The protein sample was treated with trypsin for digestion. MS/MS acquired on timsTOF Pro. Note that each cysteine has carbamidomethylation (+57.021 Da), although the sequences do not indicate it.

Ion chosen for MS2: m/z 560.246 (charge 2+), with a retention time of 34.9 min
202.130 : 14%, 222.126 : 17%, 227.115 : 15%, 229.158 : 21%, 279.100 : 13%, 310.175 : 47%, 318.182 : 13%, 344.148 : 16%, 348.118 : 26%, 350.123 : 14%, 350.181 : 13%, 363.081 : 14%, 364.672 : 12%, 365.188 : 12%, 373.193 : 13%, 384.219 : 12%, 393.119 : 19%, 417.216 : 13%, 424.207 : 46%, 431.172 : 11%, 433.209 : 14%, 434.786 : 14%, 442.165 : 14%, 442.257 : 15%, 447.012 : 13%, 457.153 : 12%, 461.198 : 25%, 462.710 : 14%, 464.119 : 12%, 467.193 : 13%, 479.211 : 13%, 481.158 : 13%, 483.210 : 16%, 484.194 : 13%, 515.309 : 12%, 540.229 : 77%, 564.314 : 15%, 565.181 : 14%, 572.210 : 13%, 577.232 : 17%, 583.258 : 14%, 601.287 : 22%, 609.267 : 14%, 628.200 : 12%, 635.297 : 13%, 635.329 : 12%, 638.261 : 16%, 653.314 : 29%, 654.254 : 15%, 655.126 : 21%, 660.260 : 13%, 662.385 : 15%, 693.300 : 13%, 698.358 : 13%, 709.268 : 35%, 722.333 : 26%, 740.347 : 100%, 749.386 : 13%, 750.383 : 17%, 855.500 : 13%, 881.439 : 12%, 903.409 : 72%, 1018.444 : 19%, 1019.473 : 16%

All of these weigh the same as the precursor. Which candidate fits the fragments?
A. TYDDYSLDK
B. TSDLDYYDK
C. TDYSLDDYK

Option C, TDYSLDDYK. Matched b and y ion counts: 2 for A, 1 for B and 6 for C.

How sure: 99%
Interpreted peaks:
* 310.175 = y2
* 540.229 = y4
* 653.314 = y5
* 740.347 = y6
* 903.409 = y7
* 1018.444 = y8
* 635.297 = y5-H2O
* 722.333 = y6-H2O
* 344.148 = internal LDD
* 479.211 = internal DYSL